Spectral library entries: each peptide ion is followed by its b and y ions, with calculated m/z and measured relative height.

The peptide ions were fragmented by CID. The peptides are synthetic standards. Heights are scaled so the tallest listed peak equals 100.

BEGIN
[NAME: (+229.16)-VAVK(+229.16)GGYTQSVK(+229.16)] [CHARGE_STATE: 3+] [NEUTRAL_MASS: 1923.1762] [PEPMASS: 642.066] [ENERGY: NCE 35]
{798.480, 100%} (y11++)
{681.911, 89%} (b9++)
{567.358, 80%} (b7++)
{725.427, 77%} (b10++)
{562.376, 66%} (y3+)
{617.882, 57%} (b8++)
{376.276, 49%} (y1+)
{713.427, 49%} (y9++)
{762.961, 49%} (y10++)
{774.961, 49%} (b11++)
{791.482, 40%} (y5+)
{485.826, 34%} (b6++)
{329.239, 29%} (b1+)
{690.435, 29%} (y4+)
{1068.589, 29%} (y8+)
{400.276, 26%} (b2+)
{428.805, 26%} (b4++)
{475.344, 23%} (y2+)
{499.344, 20%} (b3+)
{457.315, 14%} (b5++)
{954.546, 11%} (y6+)
{856.602, 6%} (b4+)
{1011.567, 6%} (y7+)
{1133.708, 6%} (b7+)
END

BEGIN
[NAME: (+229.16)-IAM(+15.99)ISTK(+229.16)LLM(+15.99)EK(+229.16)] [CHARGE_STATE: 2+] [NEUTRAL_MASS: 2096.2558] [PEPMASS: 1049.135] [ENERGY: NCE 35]
{376.276, 100%} (y1+)
{1721.995, 65%} (b11+)
{761.443, 54%} (b5+)
{878.522, 46%} (y5+)
{1423.859, 42%} (y8+)
{1445.917, 38%} (b9+)
{674.411, 27%} (b4+)
{861.501, 27%} (b11++)
{652.354, 23%} (y3+)
{765.438, 23%} (y4+)
{1332.833, 23%} (b8+)
{1536.943, 23%} (y9+)
{505.318, 19%} (y2+)
{610.378, 19%} (b7++)
{1219.748, 19%} (b7+)
{1235.780, 19%} (y6+)
{1336.827, 19%} (y7+)
{1755.016, 19%} (y11+)
{343.254, 15%} (b1+)
{414.291, 15%} (b2+)
{561.327, 15%} (b3+)
{712.433, 15%} (y8++)
{878.012, 15%} (y11++)
{723.462, 12%} (b9++)
{862.491, 12%} (b6+)
{1592.952, 12%} (b10+)
{618.393, 8%} (y6++)
{668.917, 8%} (y7++)
{796.980, 8%} (b10++)
{842.493, 8%} (y10++)
{1683.979, 8%} (y10+)
{666.920, 4%} (b8++)
{768.975, 4%} (y9++)
END

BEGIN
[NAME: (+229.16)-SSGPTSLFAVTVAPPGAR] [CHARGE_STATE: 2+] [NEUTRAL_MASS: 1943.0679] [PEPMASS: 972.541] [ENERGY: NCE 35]
{1447.799, 100%} (b13+)
{497.283, 94%} (y5+)
{768.436, 80%} (y8+)
{1176.646, 69%} (b10+)
{1085.610, 63%} (y11+)
{938.542, 55%} (y10+)
{1077.578, 49%} (b9+)
{859.472, 45%} (b7+)
{568.320, 44%} (y6+)
{867.505, 36%} (y9+)
{1006.541, 34%} (b8+)
{1540.848, 32%} (y16+)
{1627.880, 32%} (y17+)
{746.388, 31%} (b6+)
{1483.827, 28%} (y15+)
{1198.694, 27%} (y12+)
{1277.694, 25%} (b11+)
{1376.762, 25%} (b12+)
{1285.726, 22%} (y13+)
{667.389, 20%} (y7+)
{461.256, 19%} (b3+)
{404.234, 14%} (b2+)
{659.356, 14%} (b5+)
{317.202, 12%} (b1+)
{814.444, 11%} (y17++)
{400.230, 8%} (y4+)
{1386.774, 6%} (y14+)
{1769.964, 5%} (b17+)
{558.308, 4%} (b4+)
{303.178, 2%} (y3+)
{599.851, 2%} (y12++)
{643.367, 2%} (y13++)
{742.417, 2%} (y15++)
{770.928, 2%} (y16++)
{1544.852, 2%} (b14+)
END